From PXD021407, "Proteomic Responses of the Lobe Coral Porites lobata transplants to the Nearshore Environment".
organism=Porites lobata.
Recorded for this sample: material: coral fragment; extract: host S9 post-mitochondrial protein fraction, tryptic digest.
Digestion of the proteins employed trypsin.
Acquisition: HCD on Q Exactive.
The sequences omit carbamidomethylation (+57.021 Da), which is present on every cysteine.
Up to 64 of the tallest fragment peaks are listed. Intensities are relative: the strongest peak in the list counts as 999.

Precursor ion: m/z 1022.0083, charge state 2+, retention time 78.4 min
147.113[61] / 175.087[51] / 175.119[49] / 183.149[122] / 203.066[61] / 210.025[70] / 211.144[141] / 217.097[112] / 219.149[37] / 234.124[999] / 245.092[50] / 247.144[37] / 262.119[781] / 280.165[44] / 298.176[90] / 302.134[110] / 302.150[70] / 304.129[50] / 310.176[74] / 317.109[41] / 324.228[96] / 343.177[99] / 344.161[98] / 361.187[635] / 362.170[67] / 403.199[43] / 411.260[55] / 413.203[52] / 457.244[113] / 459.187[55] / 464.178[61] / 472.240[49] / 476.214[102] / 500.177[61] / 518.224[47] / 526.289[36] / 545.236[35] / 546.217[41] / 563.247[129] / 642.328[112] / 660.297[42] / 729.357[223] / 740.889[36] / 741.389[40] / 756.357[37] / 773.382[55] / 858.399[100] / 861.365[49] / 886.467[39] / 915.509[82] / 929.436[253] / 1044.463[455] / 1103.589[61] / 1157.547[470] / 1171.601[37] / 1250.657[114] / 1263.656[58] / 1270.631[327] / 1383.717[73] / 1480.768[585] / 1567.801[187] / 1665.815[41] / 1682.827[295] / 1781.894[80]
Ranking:
  NFVDSPIIIDAESGQFYK (prob. 99%)
Formula: C94H139N21O30 | Calculated mass: 2041.9997 Da | Error: +1.2 ppm | Matched intensity: 87% | Bonds covered: 15 of 17 | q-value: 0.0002 | Order taken from the database: N1-F2, G14-Q15
Annotation:
y1	147.113
PI-CO internal	183.149
DS internal	203.066
PI internal	211.144
FV-CO internal	219.149
a2	234.124
b2-NH3	245.092
FV internal	247.144
b2	262.119
SPI-H2O internal	280.165
SPI internal	298.176
VDS internal	302.134
y2	310.176
PII internal	324.228
b3-H2O	343.177
b3-NH3	344.161
b3	361.187
FVD internal	362.170
SPII internal	411.260
DSPI internal	413.203
y3	457.244
b4-NH3	459.187
b4	476.214
b5-H2O	545.236
b5-NH3	546.217
b5	563.247
y5	642.328
b6	660.297
y6	729.357
y13^2+	740.889
y13^2+ isotope	741.389
b7-NH3	756.357
b7	773.382
y7	858.399
b8	886.467
y8	929.436
y9	1044.463
y10	1157.547
y11	1270.631
y12	1383.717
y13	1480.768
y14	1567.801
y15	1682.827
y16	1781.894